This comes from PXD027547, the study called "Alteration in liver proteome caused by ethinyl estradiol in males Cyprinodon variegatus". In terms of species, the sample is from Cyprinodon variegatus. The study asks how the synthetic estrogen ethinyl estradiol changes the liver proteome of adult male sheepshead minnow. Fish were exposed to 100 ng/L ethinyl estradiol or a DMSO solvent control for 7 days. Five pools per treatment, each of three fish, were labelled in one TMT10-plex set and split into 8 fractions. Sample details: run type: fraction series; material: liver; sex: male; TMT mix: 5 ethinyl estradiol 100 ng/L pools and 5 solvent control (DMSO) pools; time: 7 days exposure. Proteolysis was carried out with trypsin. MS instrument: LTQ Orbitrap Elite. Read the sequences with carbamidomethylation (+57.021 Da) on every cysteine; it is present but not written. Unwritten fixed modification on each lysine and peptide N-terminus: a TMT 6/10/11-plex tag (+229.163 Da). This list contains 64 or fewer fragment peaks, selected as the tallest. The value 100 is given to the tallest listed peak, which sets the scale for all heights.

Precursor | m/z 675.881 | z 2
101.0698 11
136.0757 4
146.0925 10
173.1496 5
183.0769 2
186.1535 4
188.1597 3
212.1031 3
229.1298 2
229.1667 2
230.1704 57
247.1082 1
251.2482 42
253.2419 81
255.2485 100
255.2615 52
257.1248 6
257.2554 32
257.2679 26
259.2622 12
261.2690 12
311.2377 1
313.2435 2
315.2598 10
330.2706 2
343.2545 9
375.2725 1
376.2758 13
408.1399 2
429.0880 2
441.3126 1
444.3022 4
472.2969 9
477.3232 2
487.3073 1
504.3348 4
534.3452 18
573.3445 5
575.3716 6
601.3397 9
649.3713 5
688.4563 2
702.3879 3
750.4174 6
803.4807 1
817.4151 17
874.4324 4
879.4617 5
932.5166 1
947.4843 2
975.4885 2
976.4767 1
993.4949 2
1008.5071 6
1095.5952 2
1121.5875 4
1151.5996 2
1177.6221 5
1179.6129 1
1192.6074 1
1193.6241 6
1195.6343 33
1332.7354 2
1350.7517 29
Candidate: IEQ(+0.98)TDGTK, toss-up / IEQ(+0.98)DTGTK, long shot
Two adjacent residues could be the other way round.
Observed mass: 1349.747 Da
Peak labels (best match):
y1: 376.2758
y2: 477.3232
y3: 534.3452
y4: 649.3713
y5: 750.4174
y6: 879.4617
y7: 1008.5071
b1: 343.2545
b2: 472.2969
b3: 601.3397
b4: 702.3879
b5: 817.4151
b6: 874.4324
b7: 975.4885
a1: 315.2598
a2: 444.3022
a3: 573.3445
a7: 947.4843
precursor: 1350.7517
intact tag: 230.1704